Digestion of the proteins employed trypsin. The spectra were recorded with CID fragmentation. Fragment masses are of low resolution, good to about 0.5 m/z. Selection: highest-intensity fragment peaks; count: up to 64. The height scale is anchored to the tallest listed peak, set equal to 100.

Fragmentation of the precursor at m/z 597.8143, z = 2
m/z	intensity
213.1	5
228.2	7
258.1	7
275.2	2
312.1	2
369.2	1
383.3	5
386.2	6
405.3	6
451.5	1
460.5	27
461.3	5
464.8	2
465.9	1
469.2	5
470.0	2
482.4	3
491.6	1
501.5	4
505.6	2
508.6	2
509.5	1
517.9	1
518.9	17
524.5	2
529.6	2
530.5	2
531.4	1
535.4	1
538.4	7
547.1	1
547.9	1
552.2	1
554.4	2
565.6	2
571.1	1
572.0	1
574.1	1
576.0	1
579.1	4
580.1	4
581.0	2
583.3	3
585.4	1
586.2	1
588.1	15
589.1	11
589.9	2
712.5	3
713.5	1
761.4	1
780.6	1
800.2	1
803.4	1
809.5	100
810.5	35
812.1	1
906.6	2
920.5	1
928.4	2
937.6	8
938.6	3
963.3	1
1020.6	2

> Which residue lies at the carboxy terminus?
R, that is, arginine.

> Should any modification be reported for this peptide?
The answer is no.

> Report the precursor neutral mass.
Taking the proton mass 1.00728 off the m/z and then multiplying by 2 gives 1193.614 Da.

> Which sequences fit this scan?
{"SAVQPETVAHR": 0.99}

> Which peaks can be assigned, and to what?
b3 (258.1); y3 (383.3); b4 (386.2); y7(2+) (405.3); y8-H2O(2+) (460.5); y8(2+) (469.2); y4 (482.4); y9(2+) (518.9); y10(2+) (554.4); y5 (583.3); y6 (712.5); y7 (809.5); y7 isotope (810.5); y8 (937.6); y8 isotope (938.6)

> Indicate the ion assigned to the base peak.
At m/z 809.5 the ion is y7, which denotes the last 7 residues (PETVAHR), charge 1+.

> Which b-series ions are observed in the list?
b3 and b4.

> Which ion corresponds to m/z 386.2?
Ion: b4. m/z: 386.2. Corresponds to the first 4 residues (SAVQ), charge 1+.

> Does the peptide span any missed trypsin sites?
Zero.